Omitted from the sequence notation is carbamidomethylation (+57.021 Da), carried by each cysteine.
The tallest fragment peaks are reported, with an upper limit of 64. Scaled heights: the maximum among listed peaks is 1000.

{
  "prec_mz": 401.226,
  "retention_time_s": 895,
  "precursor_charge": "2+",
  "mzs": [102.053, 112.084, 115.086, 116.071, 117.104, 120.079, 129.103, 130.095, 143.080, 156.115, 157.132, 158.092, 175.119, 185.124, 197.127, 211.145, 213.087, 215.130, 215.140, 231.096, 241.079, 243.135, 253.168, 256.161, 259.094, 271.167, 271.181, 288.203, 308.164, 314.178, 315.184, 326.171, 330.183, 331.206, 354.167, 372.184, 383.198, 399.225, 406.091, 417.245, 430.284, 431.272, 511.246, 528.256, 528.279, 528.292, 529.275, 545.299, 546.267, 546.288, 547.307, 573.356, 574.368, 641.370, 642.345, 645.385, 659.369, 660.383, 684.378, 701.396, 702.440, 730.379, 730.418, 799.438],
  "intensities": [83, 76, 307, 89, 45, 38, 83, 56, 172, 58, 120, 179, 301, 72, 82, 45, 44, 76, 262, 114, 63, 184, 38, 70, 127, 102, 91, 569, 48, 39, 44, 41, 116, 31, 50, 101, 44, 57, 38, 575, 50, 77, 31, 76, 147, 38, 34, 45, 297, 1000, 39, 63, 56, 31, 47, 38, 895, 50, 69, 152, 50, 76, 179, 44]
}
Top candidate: AALEEIR (confidence 70%) / AAIEEIR (confidence 30%)
The I/L forms fit the peaks equally well.
Measured neutral mass: 800.437 Da
Ion assignments for the first candidate: a2 at 115.09, b2 at 143.08, y1-NH3 at 158.09, y1 at 175.12, LE-CO internal at 215.14, EE-CO internal at 231.10, EE-H2O internal at 241.08, LE internal at 243.14, b3 at 256.16, EE internal at 259.09, y2 at 288.20, y3 at 417.25, y4-H2O at 528.28, y4 at 546.29, y5-H2O at 641.37, y5-NH3 at 642.35, y5 at 659.37, y6 at 730.42

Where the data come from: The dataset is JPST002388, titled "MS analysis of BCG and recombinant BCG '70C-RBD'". Experimental condition: organism: Mycobacterium bovis BCG; medium: Sauton medium; extract: SDS-PAGE gel band, in-gel trypsin digest. The peptides come from proteins digested with trypsin. Source instrument: TripleTOF 5600.